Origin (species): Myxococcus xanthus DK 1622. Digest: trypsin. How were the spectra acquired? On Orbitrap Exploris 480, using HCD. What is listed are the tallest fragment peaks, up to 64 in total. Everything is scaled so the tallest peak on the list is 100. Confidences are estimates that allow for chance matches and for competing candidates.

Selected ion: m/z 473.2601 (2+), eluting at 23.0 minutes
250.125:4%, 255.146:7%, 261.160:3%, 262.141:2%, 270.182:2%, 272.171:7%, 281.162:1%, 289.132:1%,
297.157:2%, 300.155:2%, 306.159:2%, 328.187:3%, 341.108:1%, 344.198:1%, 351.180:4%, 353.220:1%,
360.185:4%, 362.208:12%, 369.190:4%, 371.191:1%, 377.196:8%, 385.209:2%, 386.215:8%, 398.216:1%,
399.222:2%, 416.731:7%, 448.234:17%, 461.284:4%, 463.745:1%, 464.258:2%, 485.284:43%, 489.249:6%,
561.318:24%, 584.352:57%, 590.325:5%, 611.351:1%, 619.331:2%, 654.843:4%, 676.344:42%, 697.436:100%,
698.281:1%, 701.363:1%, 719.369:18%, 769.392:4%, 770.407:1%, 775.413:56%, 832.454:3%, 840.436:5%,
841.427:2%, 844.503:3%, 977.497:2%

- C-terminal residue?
  Residue: arginine (R).

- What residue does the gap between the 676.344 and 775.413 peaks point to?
  Peak-to-peak difference 99.069; matches valine (V), residue mass 99.068.

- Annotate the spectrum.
  y(2)+	306.159
y(3)+	377.196
y(4)+	448.234
y(5)+	561.318
y(5)++	281.162
y(6)+	676.344
y(7)+	775.413
b(3)+	270.182
b(4)+	385.209
y(2)-NH3+	289.132
precursor-H2O++	464.258
internal DLA	300.155
internal VDL	328.187
internal DLAA	371.191
internal VDLA	399.222

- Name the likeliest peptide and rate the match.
  AVVDLAAMR (90%)

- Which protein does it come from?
  Aconitate hydratase (acnA, Q1DCK3), residues 94 to 102.

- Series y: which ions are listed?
  y2, y3, y4, y5, y6 and y7.